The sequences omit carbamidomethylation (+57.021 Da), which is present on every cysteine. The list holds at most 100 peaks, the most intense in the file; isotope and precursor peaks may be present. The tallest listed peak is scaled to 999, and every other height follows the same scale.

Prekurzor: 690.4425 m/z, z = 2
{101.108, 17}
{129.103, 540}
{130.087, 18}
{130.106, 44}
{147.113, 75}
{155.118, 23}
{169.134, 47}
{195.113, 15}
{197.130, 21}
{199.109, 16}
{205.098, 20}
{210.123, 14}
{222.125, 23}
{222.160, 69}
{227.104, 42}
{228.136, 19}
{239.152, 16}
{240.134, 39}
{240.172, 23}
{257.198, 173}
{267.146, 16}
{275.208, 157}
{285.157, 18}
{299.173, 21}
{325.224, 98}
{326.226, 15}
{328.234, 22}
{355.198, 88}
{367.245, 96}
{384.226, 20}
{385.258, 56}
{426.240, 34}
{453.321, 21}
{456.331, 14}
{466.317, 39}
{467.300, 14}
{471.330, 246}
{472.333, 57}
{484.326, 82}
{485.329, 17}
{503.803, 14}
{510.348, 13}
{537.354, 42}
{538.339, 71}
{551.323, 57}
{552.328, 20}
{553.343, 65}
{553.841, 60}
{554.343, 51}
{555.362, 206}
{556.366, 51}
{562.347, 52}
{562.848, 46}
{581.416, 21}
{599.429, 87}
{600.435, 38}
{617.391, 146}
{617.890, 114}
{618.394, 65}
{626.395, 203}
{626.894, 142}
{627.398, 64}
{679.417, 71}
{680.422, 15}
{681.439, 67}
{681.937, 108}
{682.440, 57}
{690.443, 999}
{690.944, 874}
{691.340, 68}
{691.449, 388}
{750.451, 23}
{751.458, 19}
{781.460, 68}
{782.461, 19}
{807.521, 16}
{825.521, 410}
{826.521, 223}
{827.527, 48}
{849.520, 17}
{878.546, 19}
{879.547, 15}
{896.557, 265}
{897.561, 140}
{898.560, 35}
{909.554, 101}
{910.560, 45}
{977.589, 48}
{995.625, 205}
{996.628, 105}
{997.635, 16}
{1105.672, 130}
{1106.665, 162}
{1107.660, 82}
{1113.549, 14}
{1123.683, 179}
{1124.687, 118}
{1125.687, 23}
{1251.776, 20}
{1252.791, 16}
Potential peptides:
1. KKQVAPEKPVKK (0.99)
Chemical formula: C63H114N18O16; Calculated mass: 1378.8660 Da; Error: +3.2 ppm; Bonds covered: 10 of 11; Taxon: Homo sapiens; Neutral mass: 1378.870 Da; Residues whose order the peaks leave open: P6-E7
Interpreted peaks: 101.108 a1, 129.103 y1-H2O, 130.087 y1-NH3, 130.106 y1-H2O 13C, 147.113 y1, 169.134 internal PV-CO, 197.130 internal PV, 199.109 internal PE-CO, 227.104 internal PE, 228.136 internal QV, 240.172 b2-NH3, 257.198 b2, 275.208 y2, 299.173 internal QVA, 325.224 internal KPV, 326.226 internal KPV 13C, 355.198 internal PEK, 367.245 b3-H2O, 385.258 b3, 453.321 y4-H2O, 456.331 a4, 466.317 b4-H2O, 467.300 b4-NH3, 471.330 y4, 472.333 y4 13C, 484.326 b4, 485.329 b4 13C, 503.803 b9^2, 537.354 b5-H2O, 538.339 b5-NH3, 551.323 internal PEKPV, 552.328 internal PEKPV 13C, 553.343 b10^2, 553.841 b10^2 13C, 554.343 b10^2 13C2, 555.362 b5, 556.366 b5 13C, 562.347 y10^2, 562.848 y10^2 13C, 599.429 y5, 600.435 y5 13C, 617.391 b11^2, 617.890 b11^2 13C, 618.394 b11^2 13C2, 626.395 y11^2, 626.894 y11^2 13C, 627.398 y11^2 13C2, 679.417 internal PEKPVK, 680.422 internal PEKPVK 13C, 681.439 precursor-H2O^2, 681.937 precursor-NH3^2, 682.440 precursor-NH3^2 13C, 690.443 precursor^2, 690.944 precursor^2 13C, 691.449 precursor^2 13C2, 781.460 b7, 782.461 b7 13C, 807.521 y7-H2O, 825.521 y7, 826.521 y7 13C, 827.527 y7 13C2, 878.546 y8-H2O, 879.547 y8-H2O 13C, 896.557 y8, 897.561 y8 13C, 898.560 y8 13C2, 909.554 b8, 910.560 b8 13C, 995.625 y9, 996.628 y9 13C, 997.635 y9 13C2, 1105.672 b10, 1106.665 y10-NH3, 1107.660 y10-NH3 13C, 1123.683 y10, 1124.687 y10 13C, 1125.687 y10 13C2, 1251.776 y11

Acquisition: Biological source: Homo sapiens. The protein sample was treated with trypsin for digestion. Fragment ions were generated by HCD.